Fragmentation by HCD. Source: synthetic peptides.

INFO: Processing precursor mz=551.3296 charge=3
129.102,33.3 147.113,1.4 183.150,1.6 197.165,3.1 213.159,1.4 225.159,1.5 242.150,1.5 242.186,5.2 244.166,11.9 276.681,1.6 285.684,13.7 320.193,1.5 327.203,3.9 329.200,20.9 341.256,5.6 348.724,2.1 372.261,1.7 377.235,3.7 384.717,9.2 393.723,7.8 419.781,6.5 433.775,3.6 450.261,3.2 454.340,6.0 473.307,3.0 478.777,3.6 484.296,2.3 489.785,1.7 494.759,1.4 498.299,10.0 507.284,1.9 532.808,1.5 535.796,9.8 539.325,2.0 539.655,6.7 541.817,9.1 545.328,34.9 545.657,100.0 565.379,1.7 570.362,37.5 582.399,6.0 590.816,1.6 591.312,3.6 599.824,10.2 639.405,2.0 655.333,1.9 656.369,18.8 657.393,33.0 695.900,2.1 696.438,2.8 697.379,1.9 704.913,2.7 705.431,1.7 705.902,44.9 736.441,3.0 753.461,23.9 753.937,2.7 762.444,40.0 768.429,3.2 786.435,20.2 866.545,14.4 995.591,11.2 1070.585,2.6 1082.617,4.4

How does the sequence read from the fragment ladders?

Precursor: m/z 551.3296; charge: 3+; neutral mass: 1650.967 Da.

y-ion series, C-terminus onward, starting at 19.018 (water plus a proton):
y1 147.113: +128.095 = K
y2 244.166: +97.053 = P
y3 372.261: +128.095 = K
y4 473.307: +101.046 = T
y5 570.362: +97.055 = P
y6 657.393: +87.031 = S
y7 786.435: +129.042 = E
y ion 1070.585: +284.150 = a gap (could be Q + R, in either order)
Taking the last y ion from MH+ leaves 581.39 = a stretch that the mass alone does not identify

Series: b; read from: N-terminus; start: a proton (1.007):
b2 242.186: +241.179 = a gap (could be K + L/I, in either order)
b3 341.256: +99.070 = V
b4 454.340: +113.084 = L/I
b5 582.399: +128.059 = Q
b ion 696.438: +114.039 = a gap consistent with N, or G + G
b ion 753.461: +57.023 = G
b ion 866.545: +113.084 = L/I
b ion 995.591: +129.046 = E
b ion 1082.617: +87.026 = S

Sequence with mass gaps: [gap 241.179]VLQ[gap 114.039]GLESPTKPK. Mass does not tell L from I, so L stands for either.

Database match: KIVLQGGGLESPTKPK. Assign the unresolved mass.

Gap 241.179 -> KI (241.179)
Gap 114.039 -> GG (114.043)
Total: 1650.967 Da calculated, 1650.967 Da from the precursor.

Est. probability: 99%
Labelled peaks:
m/z 129.102: y1-H2O
m/z 147.113: y1
m/z 213.159: int(IV)
m/z 225.159: b2-NH3
m/z 242.150: int(LQ)
m/z 242.186: b2
m/z 244.166: y2
m/z 276.681: y5-H2O^2
m/z 285.684: y5^2
m/z 320.193: y6-H2O^2
m/z 327.203: int(PTK)
m/z 329.200: y6^2
m/z 341.256: b3
m/z 348.724: b7^2
m/z 372.261: y3
m/z 377.235: b8^2
m/z 384.717: y7-H2O^2
m/z 393.723: y7^2
m/z 433.775: b9^2
m/z 450.261: y8^2
m/z 454.340: b4
m/z 473.307: y4
m/z 478.777: y9^2
m/z 489.785: b10-NH3^2
m/z 498.299: b10^2
m/z 507.284: y10^2
m/z 532.808: b11-H2O^2
m/z 535.796: y11^2
m/z 541.817: b11^2
m/z 545.328: p-H2O^3
m/z 545.657: p-NH3^3
m/z 570.362: y5
m/z 582.399: b5
m/z 590.816: y12-H2O^2
m/z 591.312: y12-NH3^2
m/z 599.824: y12^2
m/z 656.369: y13^2
m/z 657.393: y6
m/z 695.900: b14-H2O^2
m/z 696.438: b7
m/z 704.913: b14^2
m/z 705.902: y14^2
m/z 736.441: b8-NH3
m/z 753.461: b8
m/z 753.937: y15-NH3^2
m/z 762.444: y15^2
m/z 768.429: y7-H2O
m/z 786.435: y7
m/z 866.545: b9
m/z 995.591: b10
m/z 1070.585: y11
m/z 1082.617: b11